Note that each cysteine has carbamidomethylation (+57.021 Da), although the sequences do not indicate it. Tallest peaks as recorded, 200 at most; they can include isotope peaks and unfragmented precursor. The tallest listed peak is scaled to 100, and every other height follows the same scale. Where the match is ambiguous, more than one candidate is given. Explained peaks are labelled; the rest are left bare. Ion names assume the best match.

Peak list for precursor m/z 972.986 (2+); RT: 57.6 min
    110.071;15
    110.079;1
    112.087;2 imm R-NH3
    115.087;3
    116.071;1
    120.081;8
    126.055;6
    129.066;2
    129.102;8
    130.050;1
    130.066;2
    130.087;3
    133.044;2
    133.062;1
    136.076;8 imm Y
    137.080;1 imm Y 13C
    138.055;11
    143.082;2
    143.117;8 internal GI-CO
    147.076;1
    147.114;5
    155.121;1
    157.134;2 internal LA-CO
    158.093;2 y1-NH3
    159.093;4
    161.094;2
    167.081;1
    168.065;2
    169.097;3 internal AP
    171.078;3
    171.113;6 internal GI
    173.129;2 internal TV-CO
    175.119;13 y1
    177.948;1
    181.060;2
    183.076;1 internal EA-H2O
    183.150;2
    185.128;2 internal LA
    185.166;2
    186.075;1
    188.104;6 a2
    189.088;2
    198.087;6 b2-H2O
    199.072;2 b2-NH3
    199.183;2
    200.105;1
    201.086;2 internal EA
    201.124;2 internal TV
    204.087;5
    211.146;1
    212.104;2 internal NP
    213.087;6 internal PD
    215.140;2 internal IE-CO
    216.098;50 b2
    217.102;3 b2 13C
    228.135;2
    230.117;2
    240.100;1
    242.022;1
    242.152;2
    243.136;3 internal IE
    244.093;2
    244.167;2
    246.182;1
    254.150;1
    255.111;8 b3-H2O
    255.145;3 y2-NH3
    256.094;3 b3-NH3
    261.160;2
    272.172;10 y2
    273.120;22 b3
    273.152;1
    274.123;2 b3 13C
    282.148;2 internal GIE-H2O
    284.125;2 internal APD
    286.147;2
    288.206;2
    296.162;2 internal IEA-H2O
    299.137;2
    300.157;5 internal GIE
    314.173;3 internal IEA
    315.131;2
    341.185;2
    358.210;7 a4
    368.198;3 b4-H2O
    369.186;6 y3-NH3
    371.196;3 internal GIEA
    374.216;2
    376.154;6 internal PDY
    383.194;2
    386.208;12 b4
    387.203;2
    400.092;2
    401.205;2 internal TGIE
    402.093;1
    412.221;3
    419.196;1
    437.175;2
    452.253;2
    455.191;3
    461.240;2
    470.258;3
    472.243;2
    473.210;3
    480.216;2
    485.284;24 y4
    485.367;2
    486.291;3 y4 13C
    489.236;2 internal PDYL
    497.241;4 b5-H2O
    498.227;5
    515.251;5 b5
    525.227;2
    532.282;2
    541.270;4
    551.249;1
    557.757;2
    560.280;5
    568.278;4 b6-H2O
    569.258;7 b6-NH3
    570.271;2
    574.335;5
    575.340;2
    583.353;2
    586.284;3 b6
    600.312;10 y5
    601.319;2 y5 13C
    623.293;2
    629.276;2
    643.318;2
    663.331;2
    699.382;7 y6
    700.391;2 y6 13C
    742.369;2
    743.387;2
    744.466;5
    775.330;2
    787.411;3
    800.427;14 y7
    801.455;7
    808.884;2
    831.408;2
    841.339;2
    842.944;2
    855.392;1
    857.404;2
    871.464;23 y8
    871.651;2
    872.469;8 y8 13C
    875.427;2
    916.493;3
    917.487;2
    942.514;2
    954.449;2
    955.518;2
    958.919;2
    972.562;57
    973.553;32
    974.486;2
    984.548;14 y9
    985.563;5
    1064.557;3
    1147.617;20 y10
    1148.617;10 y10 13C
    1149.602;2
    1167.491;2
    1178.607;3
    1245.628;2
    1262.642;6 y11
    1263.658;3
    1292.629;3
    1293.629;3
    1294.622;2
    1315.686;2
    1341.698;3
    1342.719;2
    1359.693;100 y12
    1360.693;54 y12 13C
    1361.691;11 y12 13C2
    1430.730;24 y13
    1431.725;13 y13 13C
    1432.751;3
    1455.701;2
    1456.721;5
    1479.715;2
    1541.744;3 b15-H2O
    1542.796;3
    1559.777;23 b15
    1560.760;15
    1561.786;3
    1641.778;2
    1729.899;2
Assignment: NTGIEAPDYLATVDVNPR, 0.99
Mods: none
Elemental formula: C84H133N23O30
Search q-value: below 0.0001
Source protein: Methanethiol oxidase (SELENBP1, A0A5F9D1J7)
Species: Oryctolagus cuniculus
Residues whose order the peaks leave open: N1-T2

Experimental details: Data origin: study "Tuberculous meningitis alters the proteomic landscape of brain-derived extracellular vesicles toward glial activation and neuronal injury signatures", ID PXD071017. Origin (species): Oryctolagus cuniculus. Sample details: material: brain-derived extracellular vesicles. The peptides result from digestion with trypsin. Instrument used: Orbitrap Exploris 240.